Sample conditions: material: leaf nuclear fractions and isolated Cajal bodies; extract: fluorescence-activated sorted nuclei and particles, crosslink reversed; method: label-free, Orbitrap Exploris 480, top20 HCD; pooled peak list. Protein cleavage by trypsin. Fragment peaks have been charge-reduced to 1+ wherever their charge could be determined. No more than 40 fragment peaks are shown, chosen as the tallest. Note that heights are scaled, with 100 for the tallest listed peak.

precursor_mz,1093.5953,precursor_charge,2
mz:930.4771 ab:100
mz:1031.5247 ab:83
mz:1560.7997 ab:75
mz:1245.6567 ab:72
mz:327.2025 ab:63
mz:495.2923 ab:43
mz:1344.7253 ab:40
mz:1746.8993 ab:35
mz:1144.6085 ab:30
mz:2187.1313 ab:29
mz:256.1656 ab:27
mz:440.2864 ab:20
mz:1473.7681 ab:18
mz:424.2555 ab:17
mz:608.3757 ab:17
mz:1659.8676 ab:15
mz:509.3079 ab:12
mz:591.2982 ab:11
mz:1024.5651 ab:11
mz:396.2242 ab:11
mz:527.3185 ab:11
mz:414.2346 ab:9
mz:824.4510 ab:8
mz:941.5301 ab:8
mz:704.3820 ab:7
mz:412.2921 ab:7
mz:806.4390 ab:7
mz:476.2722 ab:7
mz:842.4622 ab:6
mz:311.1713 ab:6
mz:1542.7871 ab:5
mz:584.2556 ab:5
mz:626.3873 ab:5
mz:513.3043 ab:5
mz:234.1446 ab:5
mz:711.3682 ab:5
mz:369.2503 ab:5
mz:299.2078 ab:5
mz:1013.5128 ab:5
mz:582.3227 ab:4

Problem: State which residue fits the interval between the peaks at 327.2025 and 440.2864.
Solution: The difference is 113.0839, which corresponds to leucine or isoleucine (L/I), residue mass 113.0841.

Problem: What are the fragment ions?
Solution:
* 234.1446 = y2
* 256.1656 = b3
* 299.2078 = a4
* 327.2025 = b4
* 369.2503 = AIAI internal
* 412.2921 = a5
* 440.2864 = b5
* 476.2722 = y4
* 509.3079 = b6-H2O
* 527.3185 = b6
* 584.2556 = PEIDE internal
* 591.2982 = y5
* 608.3757 = b7-H2O
* 626.3873 = b7
* 704.3820 = y6
* 824.4510 = b9-H2O
* 842.4622 = b9
* 930.4771 = y8
* 941.5301 = b10
* 1013.5128 = y9-H2O
* 1024.5651 = b11-H2O
* 1031.5247 = y9
* 1144.6085 = y10
* 1245.6567 = y11
* 1344.7253 = y12
* 1473.7681 = y13
* 1542.7871 = y14-H2O
* 1560.7997 = y14
* 1659.8676 = y15
* 1746.8993 = y16

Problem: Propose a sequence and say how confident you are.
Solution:
1. AAIAISVSEVTLTPEIDELSK, high

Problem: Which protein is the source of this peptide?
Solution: RNA-binding protein Luc7-like 2 isoform X1 (LOC104233701, A0A1U7X6Y9, Nicotiana sylvestris), residues 112 to 132 (other genes whose proteins hold it: 1).

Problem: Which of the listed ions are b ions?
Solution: b3, b4, b5, b6, b7, b9 and b10.